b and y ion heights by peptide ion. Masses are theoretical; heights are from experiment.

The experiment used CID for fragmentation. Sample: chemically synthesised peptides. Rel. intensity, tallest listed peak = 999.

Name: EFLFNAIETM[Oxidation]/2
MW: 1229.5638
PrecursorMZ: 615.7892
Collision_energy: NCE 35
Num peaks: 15
267.10 348 y2
277.12 61 b2
390.20 76 b3
396.14 787 y3
509.23 923 y4
537.27 227 b4
580.26 303 y5
651.31 166 b5
694.31 333 y6
722.35 666 b6
835.43 999 b7
841.38 197 y7
954.46 15 y8
964.48 424 b8
1065.53 212 b9

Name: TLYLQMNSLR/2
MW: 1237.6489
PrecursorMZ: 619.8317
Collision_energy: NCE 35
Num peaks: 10
215.14 90 b2
374.69 40 y6++
378.20 190 b3
431.23 30 y7++
491.29 100 b4
512.77 999 y8++
569.31 40 y9++
748.38 360 y6
861.46 250 y7
1024.52 240 y8

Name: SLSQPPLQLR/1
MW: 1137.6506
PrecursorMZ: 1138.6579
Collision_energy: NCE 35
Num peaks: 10
416.26 37 y3
513.27 12 b5
529.35 25 y4
610.32 25 b6
626.40 62 y5
723.45 999 y6
851.51 247 y7
938.54 160 y8
964.55 136 b9
1051.63 37 y9

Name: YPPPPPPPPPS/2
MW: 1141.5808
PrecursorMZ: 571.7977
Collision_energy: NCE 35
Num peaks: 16
203.10 194 y2
261.12 166 b2
300.16 860 y3
358.18 55 b3
397.21 694 y4
455.23 277 b4
494.26 222 y5
552.28 582 b5
591.31 444 y6
649.33 444 b6
688.37 250 y7
746.39 555 b7
785.42 55 y8
843.44 999 b8
882.47 250 y9
940.49 139 b9